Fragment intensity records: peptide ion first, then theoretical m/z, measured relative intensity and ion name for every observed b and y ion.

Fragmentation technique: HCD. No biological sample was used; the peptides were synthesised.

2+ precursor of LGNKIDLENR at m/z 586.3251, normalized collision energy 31
```
171.113 (80) <b2+>
175.119 (120) <y1+>
285.156 (170) <b3+>
289.162 (290) <y2+>
413.251 (220) <b4+>
418.204 (90) <y3+>
444.251 (220) <y7++>
501.272 (300) <y8++>
526.335 (260) <b5+>
529.783 (529) <y9++>
531.289 (360) <y4+>
641.362 (140) <b6+>
646.315 (999) <y5+>
754.446 (30) <b7+>
759.400 (979) <y6+>
883.488 (60) <b8+>
887.495 (160) <y7+>
997.531 (20) <b9+>
1001.537 (40) <y8+>
1058.559 (40) <y9+>
```

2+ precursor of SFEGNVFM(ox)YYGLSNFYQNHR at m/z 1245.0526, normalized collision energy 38
```
175.119 (999) <y1+>
235.108 (799) <b2+>
312.178 (509) <y2+>
364.150 (270) <b3+>
421.172 (100) <b4+>
426.221 (280) <y3+>
535.215 (240) <b5+>
554.279 (370) <y4+>
634.283 (320) <b6+>
717.343 (539) <y5+>
864.411 (360) <y6+>
978.454 (390) <y7+>
1065.486 (629) <y8+>
1178.570 (140) <y9+>
1235.592 (819) <y10+>
1398.655 (390) <y11+>
1561.718 (110) <y12+>
```

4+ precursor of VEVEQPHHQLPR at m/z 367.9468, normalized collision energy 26
```
175.119 (90) <y1+>
229.118 (380) <b2+>
272.172 (410) <y2+>
295.500 (40) <y7+++>
325.690 (180) <y5++>
328.187 (50) <b3+>
385.256 (120) <y3+>
394.220 (480) <y6++>
442.746 (999) <y7++>
506.775 (50) <y8++>
513.314 (300) <y4+>
571.297 (420) <y9++>
650.373 (539) <y5+>
787.432 (110) <y6+>
884.485 (130) <y7+>
```

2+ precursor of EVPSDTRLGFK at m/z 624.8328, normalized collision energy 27
```
229.118 (50) <b2+>
510.777 (999) <y9++>
560.311 (20) <y10++>
721.436 (30) <y6+>
836.462 (10) <y7+>
923.495 (20) <y8+>
1020.547 (160) <y9+>
```

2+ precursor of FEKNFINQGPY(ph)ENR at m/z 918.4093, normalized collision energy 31
```
175.119 (150) <y1+>
277.118 (120) <b2+>
289.162 (230) <y2+>
405.213 (80) <b3+>
418.204 (60) <y3+>
519.256 (360) <b4+>
666.325 (250) <b5+>
758.287 (300) <y5+>
779.409 (200) <b6+>
780.354 (380) <y12++>
815.308 (999) <y6+>
844.875 (20) <y13++>
893.452 (60) <b7+>
1021.510 (90) <b8+>
1057.410 (819) <y8+>
1170.494 (340) <y9+>
1317.562 (300) <y10+>
1431.605 (270) <y11+>
```

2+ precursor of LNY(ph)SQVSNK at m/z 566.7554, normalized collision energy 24
```
147.113 (120) <y1+>
228.134 (569) <b2+>
261.156 (170) <y2+>
348.188 (799) <y3+>
447.256 (270) <y4+>
453.192 (10) <y7++>
471.164 (430) <b3+>
510.213 (799) <y8++>
575.315 (150) <y5+>
662.347 (500) <y6+>
686.255 (150) <b5+>
785.323 (270) <b6+>
872.355 (50) <b7+>
905.376 (999) <y7+>
986.398 (40) <b8+>
1019.419 (490) <y8+>
```

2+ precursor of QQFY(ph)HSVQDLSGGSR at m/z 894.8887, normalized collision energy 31
```
175.119 (250) <y1+>
257.124 (90) <b2+>
319.172 (70) <y3+>
376.194 (240) <y4+>
463.226 (480) <y5+>
571.781 (400) <y11++>
576.310 (779) <y6+>
691.337 (320) <y7+>
693.296 (140) <y12++>
766.830 (230) <y13++>
819.396 (450) <y8+>
918.464 (360) <y9+>
1005.496 (999) <y10+>
1142.555 (649) <y11+>
1385.585 (110) <y12+>
```

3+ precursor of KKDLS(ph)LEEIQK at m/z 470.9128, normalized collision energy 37
```
129.102 (999) <b2++>
147.113 (460) <y1+>
257.197 (60) <b2+>
275.171 (470) <y2+>
372.224 (100) <b3+>
388.255 (410) <y3+>
485.308 (70) <b4+>
517.298 (569) <y4+>
646.341 (519) <y5+>
759.425 (30) <y6+>
```

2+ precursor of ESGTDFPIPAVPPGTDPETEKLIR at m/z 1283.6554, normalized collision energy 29
```
175.119 (30) <y1+>
490.178 (30) <b5+>
529.382 (20) <y4+>
637.246 (80) <b6+>
726.888 (210) <y13++>
734.299 (50) <b7+>
759.472 (20) <y6+>
776.422 (10) <y14++>
847.383 (190) <b8+>
860.467 (110) <y16++>
965.536 (50) <y18++>
985.568 (350) <y8+>
1015.473 (70) <b10+>
1039.070 (80) <y19++>
1100.595 (10) <y9+>
1114.542 (300) <b11+>
1258.664 (50) <y11+>
1355.717 (60) <y12+>
1452.769 (999) <y13+>
1551.838 (60) <y14+>
1581.743 (10) <b16+>
1622.875 (10) <y15+>
1719.928 (260) <y16+>
1930.064 (30) <y18+>
```

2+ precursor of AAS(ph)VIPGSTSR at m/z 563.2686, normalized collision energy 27
```
143.081 (10) <b2+>
302.656 (50) <y6++>
310.080 (30) <b3+>
359.198 (10) <y7++>
409.148 (20) <b4+>
507.252 (20) <y5+>
522.232 (30) <b5+>
604.305 (999) <y6+>
717.389 (150) <y7+>
816.457 (30) <y8+>
983.456 (10) <y9+>
```